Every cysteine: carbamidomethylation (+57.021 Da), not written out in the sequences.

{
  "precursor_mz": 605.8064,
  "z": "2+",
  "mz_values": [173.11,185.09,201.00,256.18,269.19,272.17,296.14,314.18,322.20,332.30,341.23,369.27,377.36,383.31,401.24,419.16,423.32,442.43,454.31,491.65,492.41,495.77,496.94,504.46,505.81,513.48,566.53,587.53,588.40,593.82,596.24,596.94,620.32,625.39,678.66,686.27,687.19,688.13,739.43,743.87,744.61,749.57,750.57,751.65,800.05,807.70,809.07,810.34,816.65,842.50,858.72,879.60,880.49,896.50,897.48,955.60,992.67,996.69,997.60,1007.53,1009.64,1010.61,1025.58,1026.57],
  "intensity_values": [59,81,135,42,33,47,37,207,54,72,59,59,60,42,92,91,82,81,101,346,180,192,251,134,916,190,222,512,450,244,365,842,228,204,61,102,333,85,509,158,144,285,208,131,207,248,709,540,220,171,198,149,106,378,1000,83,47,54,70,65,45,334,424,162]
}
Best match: SLLSANSDTFR - confident
PTMs: none | Calculated mass: 1209.5990 Da | Bonds covered: 7 of 10 | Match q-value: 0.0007 | Organism: Staphylococcus aureus
Peaks accounted for: 173.11 is a2, 296.14 is b3-H2O, 314.18 is b3, 322.20 is y2, 383.31 is b4-H2O, 401.24 is b4, 423.32 is y3, 454.31 is b5-H2O, 496.94 is y9-H2O^2, 505.81 is y9^2, 596.94 is p-H2O^2, 625.39 is y5, 739.43 is y6, 810.34 is y7, 897.48 is y8, 992.67 is y9-H2O, 1010.61 is y9

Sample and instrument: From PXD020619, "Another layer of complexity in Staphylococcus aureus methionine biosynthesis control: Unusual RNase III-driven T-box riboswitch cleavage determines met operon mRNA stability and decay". The material is from Staphylococcus aureus subsp. aureus str. Newman. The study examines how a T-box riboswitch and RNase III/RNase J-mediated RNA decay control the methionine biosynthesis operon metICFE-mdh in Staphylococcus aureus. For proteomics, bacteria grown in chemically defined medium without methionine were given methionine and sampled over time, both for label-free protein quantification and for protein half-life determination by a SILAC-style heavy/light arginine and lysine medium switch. The sample: strain: Newman; material: cells; medium: chemically defined medium without methionine; treatment: methionine addition after methionine deprivation; dose: 10 mM methionine. Digestion: trypsin. Low-resolution MS/MS; allow 0.5 m/z on fragment masses.